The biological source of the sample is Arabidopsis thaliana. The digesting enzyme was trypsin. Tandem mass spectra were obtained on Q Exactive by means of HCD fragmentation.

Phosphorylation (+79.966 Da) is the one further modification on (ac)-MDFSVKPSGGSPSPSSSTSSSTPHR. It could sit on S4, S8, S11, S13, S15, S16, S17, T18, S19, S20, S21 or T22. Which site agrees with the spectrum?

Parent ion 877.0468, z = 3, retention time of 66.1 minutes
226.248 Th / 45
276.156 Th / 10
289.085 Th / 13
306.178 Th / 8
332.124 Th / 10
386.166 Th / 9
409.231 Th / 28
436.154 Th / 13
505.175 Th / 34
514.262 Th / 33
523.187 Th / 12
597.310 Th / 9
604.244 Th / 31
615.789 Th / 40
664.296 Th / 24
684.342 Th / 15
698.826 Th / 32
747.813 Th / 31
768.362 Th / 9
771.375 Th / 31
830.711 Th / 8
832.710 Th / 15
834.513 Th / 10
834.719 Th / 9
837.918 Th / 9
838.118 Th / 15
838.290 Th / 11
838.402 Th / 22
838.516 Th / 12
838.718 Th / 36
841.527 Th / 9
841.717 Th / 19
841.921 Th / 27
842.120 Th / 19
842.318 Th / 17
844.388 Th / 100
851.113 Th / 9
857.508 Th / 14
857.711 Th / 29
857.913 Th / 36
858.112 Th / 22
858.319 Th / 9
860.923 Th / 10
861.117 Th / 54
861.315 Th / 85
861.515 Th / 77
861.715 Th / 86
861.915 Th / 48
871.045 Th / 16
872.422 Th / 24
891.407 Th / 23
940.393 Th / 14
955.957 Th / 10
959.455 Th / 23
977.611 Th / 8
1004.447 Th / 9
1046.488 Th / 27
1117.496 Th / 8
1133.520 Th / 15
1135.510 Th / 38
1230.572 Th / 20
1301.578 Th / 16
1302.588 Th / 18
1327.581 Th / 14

The site that agrees with y14^2 at 747.813 and b11 at 1135.510 is S13 and not S11. For y12^2 at 615.789, y11 at 1133.520 and y12 at 1230.572, S13 gives a match and placement on S15 gives none. S13 accounts for y12^2 at 615.789, y10 at 1046.488 and y12 at 1230.572, which S16 cannot do. The modification is placed on S13, which gives (ac)-MDFSVKPSGGSPS(ph)PSSSTSSSTPHR.

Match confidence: 99%
Peak assignments: 289.085 -> b2, 386.166 -> internal-PSGGS, 409.231 -> y3, 436.154 -> b3, 505.175 -> b4-H2O, 523.187 -> b4, 597.310 -> y5, 604.244 -> b5-H2O, 615.789 -> y12^2, 684.342 -> y6, 698.826 -> y14-H3PO4^2, 747.813 -> y14^2, 771.375 -> y7, 844.388 -> precursor-H3PO4^3, 871.045 -> precursor-H2O^3, 872.422 -> y8, 891.407 -> y19-H3PO4^2, 940.393 -> y19^2, 959.455 -> y9, 1004.447 -> y20^2, 1046.488 -> y10, 1117.496 -> b11-H2O, 1133.520 -> y11, 1135.510 -> b11, 1230.572 -> y12, 1301.578 -> b13-H3PO4, 1302.588 -> b13-H3PO4 iso1